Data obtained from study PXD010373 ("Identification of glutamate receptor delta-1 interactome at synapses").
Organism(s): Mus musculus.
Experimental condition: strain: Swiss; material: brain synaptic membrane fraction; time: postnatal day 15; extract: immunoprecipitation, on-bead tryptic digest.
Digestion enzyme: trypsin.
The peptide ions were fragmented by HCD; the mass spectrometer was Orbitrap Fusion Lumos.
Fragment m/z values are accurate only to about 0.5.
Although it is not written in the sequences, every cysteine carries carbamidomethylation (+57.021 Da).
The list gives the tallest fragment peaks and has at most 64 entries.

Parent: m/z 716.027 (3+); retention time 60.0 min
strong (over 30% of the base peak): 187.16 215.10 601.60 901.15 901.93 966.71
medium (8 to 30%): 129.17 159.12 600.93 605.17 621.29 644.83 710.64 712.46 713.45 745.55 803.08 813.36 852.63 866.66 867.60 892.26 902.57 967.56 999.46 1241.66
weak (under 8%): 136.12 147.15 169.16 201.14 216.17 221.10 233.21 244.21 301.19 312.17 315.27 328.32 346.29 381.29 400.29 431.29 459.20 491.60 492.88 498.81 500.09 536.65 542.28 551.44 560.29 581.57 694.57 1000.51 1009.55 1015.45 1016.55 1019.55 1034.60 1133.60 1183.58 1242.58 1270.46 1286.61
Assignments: 147.15 = y1 +K | 381.29 = y3 +AY | 551.44 = y5 +GL | 1016.55 = y9 | 1241.66 = y11 +PK | 621.29 = y11++ | 745.55 = y13++ +FT | 803.08 = y14++ +D | 852.63 = y15++ +V | 901.15 = y16++ +P | 600.93 = y16+++ | 966.71 = y17++ +M | 644.83 = y17+++ | 215.10 = b2 +DV | 346.29 = b3 +M | 542.28 = b5 +PV | 129.17 = y1-H2O | 999.46 = y9-NH3 | 492.88 = b9-H2O++ | 187.16 = a2 | 136.12 = imm. Y | 1242.58 = y11 isotope
Candidate sequences:
* DVMPVDFTPKDNVHGLAYK	0.99
PTMs: none; Molecular formula: C97H148N24O29S; Explained intensity: 53%; Bond coverage: 10 of 18; Measured neutral mass: 2145.059 Da; Order not shown by the fragments: D1-V2, F7-T8, P9-K10, D11-H14, G15-L16, A17-Y18